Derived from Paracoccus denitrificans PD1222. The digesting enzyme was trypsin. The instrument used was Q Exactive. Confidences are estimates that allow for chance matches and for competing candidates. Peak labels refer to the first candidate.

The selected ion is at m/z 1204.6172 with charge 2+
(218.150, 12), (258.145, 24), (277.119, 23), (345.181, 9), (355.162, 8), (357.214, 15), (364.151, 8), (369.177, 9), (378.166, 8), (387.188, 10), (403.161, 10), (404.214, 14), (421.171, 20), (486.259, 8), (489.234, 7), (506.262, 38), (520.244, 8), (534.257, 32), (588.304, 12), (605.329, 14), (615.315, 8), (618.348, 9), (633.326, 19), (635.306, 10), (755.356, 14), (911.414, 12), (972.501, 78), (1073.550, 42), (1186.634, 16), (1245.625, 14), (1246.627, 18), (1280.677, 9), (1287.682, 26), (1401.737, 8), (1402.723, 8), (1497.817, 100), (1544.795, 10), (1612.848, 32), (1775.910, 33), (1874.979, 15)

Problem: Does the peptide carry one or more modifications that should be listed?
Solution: No, none.

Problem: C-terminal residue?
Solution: K, lysine.

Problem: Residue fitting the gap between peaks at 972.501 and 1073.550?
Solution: The two peaks differ by 101.049; this matches threonine (T), residue mass 101.048.

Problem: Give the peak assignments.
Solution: y2 = 218.150 | int SGI = 258.145 | b2 = 277.119 | int PEQ = 355.162 | int SGIV = 357.214 | b3 = 364.151 | int VYD = 378.166 | y4-NH3 = 387.188 | b4-H2O = 403.161 | y4 = 404.214 | b4 = 421.171 | int YDPI = 489.234 | a5 = 506.262 | b5 = 534.257 | a6 = 605.329 | b6-H2O = 615.315 | y6 = 618.348 | b6 = 633.326 | b8 = 911.414 | y9 = 972.501 | y10 = 1073.550 | y11 = 1186.634 | y12 = 1287.682 | y14 = 1497.817 | y15 = 1612.848 | y16 = 1775.910 | y17 = 1874.979

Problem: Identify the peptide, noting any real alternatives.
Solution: FESGIVYDPITLTPEQTIADAK
Chance of being right: 99%

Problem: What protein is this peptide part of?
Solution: Inosine-5'-monophosphate dehydrogenase (guaB, A1AZL0), residues 87 to 108.

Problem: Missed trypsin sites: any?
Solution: None.

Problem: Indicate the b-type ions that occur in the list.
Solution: b2, b3, b4, b5, b6 and b8.